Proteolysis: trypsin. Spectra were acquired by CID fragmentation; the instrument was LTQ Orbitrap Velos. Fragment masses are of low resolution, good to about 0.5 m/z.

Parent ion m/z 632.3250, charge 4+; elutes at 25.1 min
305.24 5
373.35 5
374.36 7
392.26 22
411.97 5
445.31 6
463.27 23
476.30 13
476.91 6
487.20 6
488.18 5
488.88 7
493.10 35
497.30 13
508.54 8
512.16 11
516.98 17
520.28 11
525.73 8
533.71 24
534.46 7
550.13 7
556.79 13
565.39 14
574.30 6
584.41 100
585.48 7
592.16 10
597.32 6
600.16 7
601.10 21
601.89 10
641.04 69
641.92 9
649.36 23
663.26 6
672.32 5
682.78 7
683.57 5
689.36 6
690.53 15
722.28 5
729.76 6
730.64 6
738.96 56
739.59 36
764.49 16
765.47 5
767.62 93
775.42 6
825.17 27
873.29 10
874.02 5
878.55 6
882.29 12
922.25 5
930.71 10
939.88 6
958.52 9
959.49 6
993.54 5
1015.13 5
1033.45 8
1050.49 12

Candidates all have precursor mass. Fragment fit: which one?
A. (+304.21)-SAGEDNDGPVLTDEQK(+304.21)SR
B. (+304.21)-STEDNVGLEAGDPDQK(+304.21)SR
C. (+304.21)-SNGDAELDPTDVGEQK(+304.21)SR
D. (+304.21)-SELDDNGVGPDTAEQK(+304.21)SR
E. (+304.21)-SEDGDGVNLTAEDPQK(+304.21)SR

It's A: (+304.21)-SAGEDNDGPVLTDEQK(+304.21)SR.

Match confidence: 99%
Peaks accounted for:
b1: 392.26
b2-H2O: 445.31
b2: 463.27
y5 2+: 476.30
y10 3+: 493.10
b7 2+: 497.30
y11 3+: 512.16
b3: 520.28
b8 2+: 525.73
y6 2+: 533.71
b9-H2O 2+: 565.39
b9 2+: 574.30
y7 2+: 584.41
y8 2+: 641.04
b4: 649.36
y9 2+: 690.53
y10 2+: 738.96
b5: 764.49
b5 M+1: 765.47
y11 2+: 767.62
y12 2+: 825.17
b6: 878.55
y13 2+: 882.29
y14-H2O 2+: 930.71
b7: 993.54
b8-NH3: 1033.45
b8: 1050.49